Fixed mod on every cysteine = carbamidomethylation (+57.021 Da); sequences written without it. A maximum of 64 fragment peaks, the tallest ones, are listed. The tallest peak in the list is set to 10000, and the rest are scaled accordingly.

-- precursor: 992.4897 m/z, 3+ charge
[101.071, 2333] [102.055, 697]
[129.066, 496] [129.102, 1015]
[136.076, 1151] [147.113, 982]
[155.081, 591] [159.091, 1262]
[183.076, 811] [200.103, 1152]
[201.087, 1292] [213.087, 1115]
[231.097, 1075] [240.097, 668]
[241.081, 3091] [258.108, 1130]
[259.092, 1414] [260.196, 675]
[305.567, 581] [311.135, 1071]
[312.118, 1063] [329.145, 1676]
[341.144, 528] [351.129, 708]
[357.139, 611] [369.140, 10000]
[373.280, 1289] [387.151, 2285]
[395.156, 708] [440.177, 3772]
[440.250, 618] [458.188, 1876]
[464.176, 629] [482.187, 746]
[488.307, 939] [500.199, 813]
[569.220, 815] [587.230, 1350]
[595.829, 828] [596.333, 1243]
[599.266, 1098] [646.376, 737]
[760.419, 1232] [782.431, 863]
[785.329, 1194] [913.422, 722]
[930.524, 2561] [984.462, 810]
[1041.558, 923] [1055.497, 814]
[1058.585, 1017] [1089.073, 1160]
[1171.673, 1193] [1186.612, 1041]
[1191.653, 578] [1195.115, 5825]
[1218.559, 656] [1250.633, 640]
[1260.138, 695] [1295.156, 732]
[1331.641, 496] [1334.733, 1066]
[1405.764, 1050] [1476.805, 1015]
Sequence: EEQAEPDGTEVADKAAYLQGLNSADLLK, 0.99
PTMs: none
Elemental formula: C127H203N33O49
Monoisotopic mass: 2974.4407 Da
Mass error: +2.2 ppm
Cleavages seen: 17 of 27
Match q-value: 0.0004
Protein: Myosin-2 (Myh2, G3UW82)
Protein positions: 373-400
Measured neutral mass: 2974.447 Da
Order not shown by the fragments: P6-D7, G8-K14, G20-L21, S23-A24
What each peak is: 101.071 -> imm(Q); 102.055 -> a1; 129.102 -> y1-H2O; 136.076 -> imm(Y); 147.113 -> y1; 183.076 -> int(AE-H2O); 200.103 -> int(QA); 201.087 -> int(AE); 213.087 -> int(PD); 231.097 -> a2; 240.097 -> int(EQ-H2O); 241.081 -> b2-H2O; 258.108 -> int(EQ); 259.092 -> b2; 260.196 -> y2; 311.135 -> int(EQA-H2O); 329.145 -> int(EQA); 369.140 -> b3-H2O; 373.280 -> y3; 387.151 -> b3; 440.177 -> b4-H2O; 458.188 -> b4; 488.307 -> y4; 500.199 -> int(PDGTE); 569.220 -> b5-H2O; 587.230 -> b5; 599.266 -> int(PDGTEV); 646.376 -> y6; 760.419 -> y7; 930.524 -> y9; 1041.558 -> y10-NH3; 1058.585 -> y10; 1089.073 -> y21²⁺; 1171.673 -> y11; 1186.612 -> y23-NH3²⁺; 1195.115 -> y23²⁺; 1250.633 -> y24-H2O²⁺; 1295.156 -> y25²⁺; 1334.733 -> y12; 1405.764 -> y13; 1476.805 -> y14

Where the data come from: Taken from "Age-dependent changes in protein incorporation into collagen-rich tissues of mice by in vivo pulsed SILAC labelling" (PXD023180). The specimen is from Mus musculus. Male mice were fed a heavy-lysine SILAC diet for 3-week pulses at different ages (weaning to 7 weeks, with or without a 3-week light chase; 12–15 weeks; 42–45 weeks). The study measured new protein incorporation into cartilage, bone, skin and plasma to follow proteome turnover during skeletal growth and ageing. Experimental condition: treatment: pulsed SILAC heavy lysine diet. The sample was digested using trypsin. The technique used to fragment the peptides was HCD.